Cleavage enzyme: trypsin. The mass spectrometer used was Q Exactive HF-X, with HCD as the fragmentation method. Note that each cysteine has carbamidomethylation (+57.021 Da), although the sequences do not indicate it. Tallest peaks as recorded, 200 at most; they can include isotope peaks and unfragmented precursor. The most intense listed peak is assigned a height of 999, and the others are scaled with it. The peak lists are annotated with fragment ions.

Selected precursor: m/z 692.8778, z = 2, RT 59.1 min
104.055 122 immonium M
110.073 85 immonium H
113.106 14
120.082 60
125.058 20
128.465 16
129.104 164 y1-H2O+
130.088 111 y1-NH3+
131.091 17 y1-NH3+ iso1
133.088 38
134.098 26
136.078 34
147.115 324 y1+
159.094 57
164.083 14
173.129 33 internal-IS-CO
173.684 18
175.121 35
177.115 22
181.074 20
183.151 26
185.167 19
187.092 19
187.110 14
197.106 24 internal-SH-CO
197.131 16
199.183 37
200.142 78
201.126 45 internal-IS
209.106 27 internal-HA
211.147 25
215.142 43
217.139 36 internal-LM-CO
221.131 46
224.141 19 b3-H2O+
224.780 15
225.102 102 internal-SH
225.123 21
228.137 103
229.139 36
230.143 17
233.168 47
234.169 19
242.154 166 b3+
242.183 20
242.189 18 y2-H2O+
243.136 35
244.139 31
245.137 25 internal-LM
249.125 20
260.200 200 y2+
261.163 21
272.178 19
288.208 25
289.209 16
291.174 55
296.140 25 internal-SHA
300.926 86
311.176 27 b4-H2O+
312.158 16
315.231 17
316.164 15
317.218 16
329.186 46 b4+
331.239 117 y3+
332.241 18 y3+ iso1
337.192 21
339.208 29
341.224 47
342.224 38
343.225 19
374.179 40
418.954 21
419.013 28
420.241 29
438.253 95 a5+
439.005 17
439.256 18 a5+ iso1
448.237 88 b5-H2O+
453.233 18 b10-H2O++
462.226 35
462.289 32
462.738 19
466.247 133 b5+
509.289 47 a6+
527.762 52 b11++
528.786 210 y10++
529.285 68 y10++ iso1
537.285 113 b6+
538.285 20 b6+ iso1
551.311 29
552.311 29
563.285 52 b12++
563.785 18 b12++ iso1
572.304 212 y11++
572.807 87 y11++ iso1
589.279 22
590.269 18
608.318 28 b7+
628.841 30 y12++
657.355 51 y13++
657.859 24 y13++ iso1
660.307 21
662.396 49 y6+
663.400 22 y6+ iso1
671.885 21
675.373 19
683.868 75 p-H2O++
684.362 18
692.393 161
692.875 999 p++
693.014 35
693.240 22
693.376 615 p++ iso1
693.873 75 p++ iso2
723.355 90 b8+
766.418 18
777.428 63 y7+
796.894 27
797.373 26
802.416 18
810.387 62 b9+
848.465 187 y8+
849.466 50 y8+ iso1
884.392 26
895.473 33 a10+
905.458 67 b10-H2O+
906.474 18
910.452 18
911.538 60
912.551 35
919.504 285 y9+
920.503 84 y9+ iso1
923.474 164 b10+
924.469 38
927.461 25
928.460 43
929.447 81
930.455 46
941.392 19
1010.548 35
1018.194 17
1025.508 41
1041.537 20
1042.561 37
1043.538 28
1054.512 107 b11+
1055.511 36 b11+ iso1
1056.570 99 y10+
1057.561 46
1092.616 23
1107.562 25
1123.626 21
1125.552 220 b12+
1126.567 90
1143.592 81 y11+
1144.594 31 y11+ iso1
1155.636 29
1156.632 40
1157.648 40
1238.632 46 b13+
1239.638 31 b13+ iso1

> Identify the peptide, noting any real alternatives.
AGISHAADSLMAIK [0.99]